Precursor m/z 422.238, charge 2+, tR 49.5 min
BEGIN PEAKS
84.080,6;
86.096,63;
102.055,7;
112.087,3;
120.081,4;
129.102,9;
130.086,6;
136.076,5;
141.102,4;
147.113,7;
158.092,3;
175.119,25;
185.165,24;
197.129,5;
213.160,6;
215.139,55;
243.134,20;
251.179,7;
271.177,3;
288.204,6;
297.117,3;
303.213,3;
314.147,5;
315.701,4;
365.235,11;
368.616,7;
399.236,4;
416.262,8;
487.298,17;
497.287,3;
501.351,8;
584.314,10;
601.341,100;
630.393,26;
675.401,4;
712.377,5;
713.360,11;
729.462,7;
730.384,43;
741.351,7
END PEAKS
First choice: LENAQLR, 99%
PTMs: none
Bonds covered: 6 of 6
Neutral mass: 842.461 Da
Residues whose order the peaks leave open: none
Fragment ions: 601.341 -> y5, 86.096 -> imm(L/I), 215.139 -> a2, 730.384 -> y6, 175.119 -> y1, 243.134 -> b2, 487.298 -> y4, 713.360 -> y6-NH3, 584.314 -> y5-NH3, 416.262 -> y3, 102.055 -> imm(E), 288.204 -> y2, 712.377 -> y6-H2O, 314.147 -> int. NAQ, 399.236 -> y3-NH3, 112.087 -> imm(R-NH3), 271.177 -> y2-NH3, 158.092 -> y1-NH3

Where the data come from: The protein sample was treated with trypsin for digestion. Precursor fragmentation: HCD.